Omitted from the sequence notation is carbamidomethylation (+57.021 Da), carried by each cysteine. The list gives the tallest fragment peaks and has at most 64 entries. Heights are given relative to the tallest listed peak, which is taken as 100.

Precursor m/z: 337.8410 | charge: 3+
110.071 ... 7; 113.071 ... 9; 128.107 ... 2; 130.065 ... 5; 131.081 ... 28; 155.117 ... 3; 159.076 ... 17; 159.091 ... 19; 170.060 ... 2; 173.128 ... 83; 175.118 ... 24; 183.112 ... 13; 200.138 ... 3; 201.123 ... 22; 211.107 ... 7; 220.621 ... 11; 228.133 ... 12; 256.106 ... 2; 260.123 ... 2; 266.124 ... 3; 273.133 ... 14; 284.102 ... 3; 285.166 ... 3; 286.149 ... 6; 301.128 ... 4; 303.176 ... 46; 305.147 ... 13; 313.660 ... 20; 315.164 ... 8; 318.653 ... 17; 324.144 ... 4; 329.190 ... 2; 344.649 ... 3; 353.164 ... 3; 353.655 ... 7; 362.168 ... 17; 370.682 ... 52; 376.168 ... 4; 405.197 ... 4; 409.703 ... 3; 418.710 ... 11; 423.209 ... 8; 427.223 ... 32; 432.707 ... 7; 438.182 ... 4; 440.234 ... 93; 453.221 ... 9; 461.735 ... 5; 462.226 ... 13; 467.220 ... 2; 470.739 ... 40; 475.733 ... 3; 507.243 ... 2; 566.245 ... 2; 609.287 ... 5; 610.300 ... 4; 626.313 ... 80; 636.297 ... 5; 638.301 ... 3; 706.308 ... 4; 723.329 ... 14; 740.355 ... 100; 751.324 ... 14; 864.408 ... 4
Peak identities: [(110.07, "imm H"), (131.08, "a2"), (159.08, "b2"), (159.09, "imm W"), (173.13, "SL-CO internal"), (175.12, "y1"), (183.11, "SL-H2O internal"), (200.14, "LN-CO internal"), (201.12, "SL internal"), (220.62, "y3 2+"), (228.13, "LN internal"), (266.12, "HQ internal"), (273.13, "NW-CO internal"), (285.17, "y2-H2O"), (286.15, "y2-NH3"), (301.13, "NW internal"), (303.18, "y2"), (305.15, "y4-NH3 2+"), (313.66, "y4 2+"), (315.16, "SLN internal"), (324.14, "WH internal"), (362.17, "y5-NH3 2+"), (370.68, "y5 2+"), (418.71, "y6-NH3 2+"), (423.21, "y3-NH3"), (427.22, "y6 2+"), (440.23, "y3"), (461.74, "y7-H2O 2+"), (462.23, "y7-NH3 2+"), (470.74, "y7 2+"), (566.25, "NWHQ internal"), (609.29, "y4-NH3"), (626.31, "y4"), (723.33, "y5-NH3"), (740.36, "y5")]
Match: ASLNWHQR (secure)
Modified residues: none | Molecular formula: C44H66N16O12 | Precursor mass error: -3.4 ppm | Intensity explained: 86% | Cleavages seen: 7 of 7 | Species: Homo sapiens | Measured neutral mass: 1010.501 Da | Order taken from the database: none

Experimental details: The sample was taken from Homo sapiens. The protein sample was treated with trypsin for digestion. Fragmentation = HCD.